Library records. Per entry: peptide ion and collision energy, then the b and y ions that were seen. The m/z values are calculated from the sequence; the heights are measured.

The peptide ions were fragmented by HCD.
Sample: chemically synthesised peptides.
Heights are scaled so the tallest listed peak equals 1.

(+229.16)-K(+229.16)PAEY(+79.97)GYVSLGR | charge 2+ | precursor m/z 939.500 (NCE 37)
175.119 0.190 = y1
232.140 0.130 = y2
345.224 0.080 = y3
432.257 0.190 = y4
531.325 0.070 = y5
587.428 1.000 = b1
592.810 0.060 = b6++
674.341 0.130 = b7++
684.481 0.010 = b2
694.388 0.030 = y6
723.875 0.080 = b8++
751.410 0.050 = y7
755.518 0.050 = b3
767.391 0.030 = b9++
852.444 0.040 = b11++
884.561 0.060 = b4
994.439 0.070 = y8
1123.482 0.020 = y9
1291.572 0.540 = y11
1347.675 0.030 = b7
1446.743 0.030 = b8

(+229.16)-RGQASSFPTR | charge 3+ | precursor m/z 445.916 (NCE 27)
175.119 0.690 = y1
187.113 0.050 = y3++
193.639 0.040 = b1++
222.150 0.050 = b2++
260.648 0.070 = y4++
286.179 0.100 = b3++
321.698 0.110 = b4++
365.214 0.090 = b5++
373.219 0.470 = y3
408.730 0.180 = b6++
482.264 1.000 = b7++
520.288 0.160 = y4
530.790 0.140 = b8++
581.314 0.820 = b9++
607.320 0.250 = y5
694.352 0.190 = y6
765.389 0.070 = y7
963.521 0.060 = b7

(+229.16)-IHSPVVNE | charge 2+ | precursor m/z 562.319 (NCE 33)
148.060 0.040 = y1
262.103 0.310 = y2
332.703 0.230 = b4++
343.254 0.070 = b1
361.172 0.070 = y3
382.237 1.000 = b5++
431.771 0.220 = b6++
480.313 0.180 = b2
488.793 0.150 = b7++
557.293 0.050 = y5
567.345 0.470 = b3
664.398 0.040 = b4
763.466 0.380 = b5
862.535 0.240 = b6

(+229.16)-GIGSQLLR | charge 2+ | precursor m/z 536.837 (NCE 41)
175.119 0.860 = y1
287.192 0.210 = b1
288.203 0.090 = y2
400.276 0.140 = b2
401.287 0.070 = y3
457.297 0.210 = b3
529.346 0.040 = y4
544.329 0.340 = b4
616.378 0.040 = y5
672.388 1.000 = b5
673.399 0.450 = y6
785.472 0.400 = b6
786.483 0.220 = y7

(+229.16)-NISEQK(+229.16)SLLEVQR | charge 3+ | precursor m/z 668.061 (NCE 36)
175.119 0.500 = y1
303.178 0.100 = y2
344.213 0.400 = b1
402.246 0.300 = y3
579.848 0.200 = b6++
623.364 0.200 = b7++
644.373 0.100 = y5
665.406 0.400 = y9++
673.372 0.200 = b4
679.906 0.400 = b8++
736.448 0.300 = b9++
773.444 0.300 = y11++
800.969 1.000 = b10++
829.986 0.200 = y12++
850.503 0.300 = b11++
914.533 0.300 = b12++

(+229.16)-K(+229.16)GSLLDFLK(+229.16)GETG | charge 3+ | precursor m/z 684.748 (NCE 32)
177.087 0.050 = y2
294.218 0.040 = b1++
322.728 0.030 = b2++
366.244 0.140 = b3++
422.786 0.260 = b4++
479.328 0.270 = b5++
490.784 0.010 = y7++
536.842 1.000 = b6++
587.428 0.020 = b1
610.376 0.260 = b7++
666.918 0.180 = b8++
720.409 0.200 = y5
731.482 0.020 = b3
833.493 0.090 = y6
844.566 0.020 = b4
845.547 0.040 = b9++
874.058 0.010 = b10++
938.579 0.030 = b11++
957.650 0.020 = b5
980.561 0.190 = y7
1072.677 0.040 = b6
1095.588 0.090 = y8
1208.672 0.040 = y9
1219.745 0.010 = b7
1321.756 0.010 = y10

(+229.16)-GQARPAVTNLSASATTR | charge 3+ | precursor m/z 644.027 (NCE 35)
175.119 1.000 = y1
276.167 0.070 = y2
287.192 0.050 = b1
321.698 0.450 = b4++
377.214 0.080 = y3
405.743 0.080 = b6++
415.250 0.110 = b2
448.251 0.070 = y4
455.277 0.070 = b7++
486.287 0.110 = b3
505.801 0.080 = b8++
535.283 0.200 = y5
562.822 0.470 = b9++
606.321 0.300 = y6
619.364 0.320 = b10++
642.388 0.070 = b4
662.880 0.500 = b11++
693.353 0.630 = y7
698.399 0.350 = b12++
741.915 0.520 = b13++
758.416 0.100 = y15++
777.433 0.330 = b14++
806.437 0.360 = y8
822.445 0.100 = y16++
827.957 0.260 = b15++
878.481 0.270 = b16++
920.480 0.280 = y9
1021.527 0.400 = y10
1120.596 0.140 = y11
1288.686 0.430 = y13

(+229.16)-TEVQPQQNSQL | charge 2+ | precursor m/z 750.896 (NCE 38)
132.102 0.020 = y1
260.160 0.040 = y2
331.218 0.050 = b1
347.193 0.010 = y3
460.260 0.290 = b2
559.329 0.420 = b3
687.387 1.000 = b4
784.440 0.020 = b5
814.405 0.020 = y7
912.499 0.140 = b6
1040.557 0.050 = b7
1154.600 0.020 = b8